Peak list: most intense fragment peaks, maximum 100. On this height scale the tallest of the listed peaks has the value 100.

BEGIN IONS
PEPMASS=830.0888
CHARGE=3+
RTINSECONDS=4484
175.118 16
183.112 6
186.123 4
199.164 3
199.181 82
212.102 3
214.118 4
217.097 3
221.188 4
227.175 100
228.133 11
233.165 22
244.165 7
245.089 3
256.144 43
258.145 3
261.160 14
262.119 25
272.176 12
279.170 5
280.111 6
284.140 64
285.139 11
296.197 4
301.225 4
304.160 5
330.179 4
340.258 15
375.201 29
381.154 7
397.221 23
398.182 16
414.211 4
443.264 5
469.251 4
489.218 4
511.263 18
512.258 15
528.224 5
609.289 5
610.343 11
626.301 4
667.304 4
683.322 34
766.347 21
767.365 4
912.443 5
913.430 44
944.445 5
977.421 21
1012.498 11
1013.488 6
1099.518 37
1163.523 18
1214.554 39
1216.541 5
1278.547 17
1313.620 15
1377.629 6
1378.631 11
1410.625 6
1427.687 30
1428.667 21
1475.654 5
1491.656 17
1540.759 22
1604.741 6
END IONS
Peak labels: 175.118: y1; 304.160: y2; 375.201: y3; 512.258: y4; 626.301: y5; 683.322: y6; 977.421: y8; 489.218: y8 2+; 1163.523: y10; 1278.547: y11; 1377.629: y12; 1491.656: y13; 1604.741: y14; 944.445: y16 2+; 227.175: b2; 340.258: b3; 913.430: y8-CH4SO; 1012.498: y9-CH4SO; 1214.554: y11-CH4SO; 1313.620: y12-CH4SO; 912.443: y16-CH4SO 2+; 199.181: a2; 397.221: internal-PWL; 398.182: internal-NPW; 414.211: internal-WLN; 511.263: internal-NPWL
ID: ILLFNPWLNVDSVFM[+15.9949]GNHAER 99%
Mods: oxidation on M15
Mass error: +3.1 ppm
Bond coverage: 15 of 20
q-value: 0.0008
Species: Homo sapiens
Specificity: one end was not made by the enzyme

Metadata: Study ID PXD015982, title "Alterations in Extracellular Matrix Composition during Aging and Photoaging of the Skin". Source organism: Homo sapiens. The study examines how intrinsic aging and photoaging change the proteomic composition of the human dermal extracellular matrix. Skin from six donors in two groups (likely young and aged) was sampled at the hip, the inner arm (sun-protected) and the forearm (sun-exposed). Each sample was split into sequential cellular, soluble ECM and insoluble ECM fractions, which were analysed separately. Sample conditions: material: skin, inner arm (sun-protected); extract: cellular fraction (NaCl/CHAPS). Digested with trypsin. The measurements were made on LTQ Orbitrap Velos.